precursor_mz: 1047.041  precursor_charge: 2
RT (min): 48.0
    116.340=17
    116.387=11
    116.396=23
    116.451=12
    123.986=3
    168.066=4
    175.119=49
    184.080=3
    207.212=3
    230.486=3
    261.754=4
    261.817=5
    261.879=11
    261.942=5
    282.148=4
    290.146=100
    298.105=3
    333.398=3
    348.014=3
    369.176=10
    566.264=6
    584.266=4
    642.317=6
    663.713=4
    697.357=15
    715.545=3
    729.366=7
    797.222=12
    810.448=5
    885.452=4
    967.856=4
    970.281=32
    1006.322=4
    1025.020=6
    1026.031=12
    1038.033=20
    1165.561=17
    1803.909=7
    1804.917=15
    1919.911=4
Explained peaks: 175.119 [y1], 282.148 [b3], 290.146 [y2], 369.176 [b4], 566.264 [b6-H2O], 584.266 [b6], 642.317 [y12^2+], 697.357 [b7], 729.366 [y7], 810.448 [b8], 885.452 [y8], 1038.033 [parent-H2O^2+], 1165.561 [y11-NH3], 1803.909 [b18], 1804.917 [b18 isotope]
Proposed sequence: (pyro)-QVASSQLLTPAERPGGLDDR, 90%
Theoretical neutral mass: 2092.0549 Da; Explained intensity: 58%; Cleavages seen: 9 of 19; Organism: Homo sapiens

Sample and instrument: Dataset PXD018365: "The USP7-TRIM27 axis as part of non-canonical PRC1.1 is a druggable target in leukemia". Species sampled: Homo sapiens. The study examines how the deubiquitinase USP7 and TRIM27 contribute to the non-canonical PRC1.1 Polycomb complex in leukemia cells. GFP-tagged Polycomb subunits or USP7 were pulled down from K562 nuclear extracts, and interactors were quantified label-free. Pull-downs compared USP7 inhibitor (P22077) treatment with DMSO vehicle. Sample conditions: strain: K562; genotype: expressing GFP-RING1B; treatment: vehicle (DMSO); extract: GFP-Trap pull-down. Proteolysis: trypsin. Acquired on Q Exactive with HCD.